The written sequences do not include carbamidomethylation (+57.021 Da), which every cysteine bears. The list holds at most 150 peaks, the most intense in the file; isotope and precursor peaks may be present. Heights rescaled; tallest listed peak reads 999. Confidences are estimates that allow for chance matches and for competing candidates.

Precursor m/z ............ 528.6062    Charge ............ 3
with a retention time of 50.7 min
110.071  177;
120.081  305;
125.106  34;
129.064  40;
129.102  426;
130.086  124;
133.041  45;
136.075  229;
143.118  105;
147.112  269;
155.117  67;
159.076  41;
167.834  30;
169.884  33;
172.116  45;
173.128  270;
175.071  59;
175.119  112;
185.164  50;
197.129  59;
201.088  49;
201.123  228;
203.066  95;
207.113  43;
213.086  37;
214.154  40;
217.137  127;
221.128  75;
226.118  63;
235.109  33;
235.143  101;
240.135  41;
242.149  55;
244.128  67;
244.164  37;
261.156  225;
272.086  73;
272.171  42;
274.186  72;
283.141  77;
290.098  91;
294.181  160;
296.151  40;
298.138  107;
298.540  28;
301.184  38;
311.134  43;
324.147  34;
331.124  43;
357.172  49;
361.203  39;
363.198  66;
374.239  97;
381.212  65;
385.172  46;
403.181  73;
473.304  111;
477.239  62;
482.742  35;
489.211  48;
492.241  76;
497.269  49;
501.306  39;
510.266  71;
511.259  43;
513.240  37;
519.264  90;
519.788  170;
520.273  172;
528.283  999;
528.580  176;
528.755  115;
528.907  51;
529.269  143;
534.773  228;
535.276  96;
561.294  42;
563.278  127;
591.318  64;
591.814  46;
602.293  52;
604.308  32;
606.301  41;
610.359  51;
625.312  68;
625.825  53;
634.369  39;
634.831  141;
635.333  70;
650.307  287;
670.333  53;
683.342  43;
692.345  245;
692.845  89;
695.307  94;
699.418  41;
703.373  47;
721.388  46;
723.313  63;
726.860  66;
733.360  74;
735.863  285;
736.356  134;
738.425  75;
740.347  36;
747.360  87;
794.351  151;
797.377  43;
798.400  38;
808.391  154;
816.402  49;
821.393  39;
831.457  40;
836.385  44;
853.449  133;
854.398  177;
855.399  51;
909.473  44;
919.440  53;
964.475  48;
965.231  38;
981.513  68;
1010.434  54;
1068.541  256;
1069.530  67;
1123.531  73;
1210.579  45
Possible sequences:
1. LSDSLSQDQHVINK	99%
Intensity explained: 37%
Bond coverage: 13 of 13
Precursor neutral mass: 1582.797 Da
Labelled peaks:
129.102,y1-H2O
735.863,y13^2+
173.128,a2
147.112,y1
1068.541,y9
692.345,y12^2+
534.773,y9^2+
201.123,b2
261.156,y2
110.071,Imm-H
634.831,y11^2+
853.449,y7
130.086,y1-NH3
473.304,y4
298.138,b3-H2O
374.239,y3
535.276,y9^2+ isotope
290.098,int. SDS
692.845,y12^2+ isotope
738.425,y6
272.086,int. SDS-H2O
403.181,b4
635.333,y11^2+ isotope
981.513,y8
244.128,y2-NH3
726.860,y13-H2O^2+
591.318,y10^2+
625.825,y11-H2O^2+
610.359,y5
964.475,y8-NH3
385.172,b4-H2O
1210.579,b11
683.342,y12-H2O^2+
331.124,int. SQD
361.203,y6-NH3^2+
482.742,y8-NH3^2+

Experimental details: Digestion was done with trypsin. The peptide ions were fragmented by HCD; the mass spectrometer was Q Exactive HF.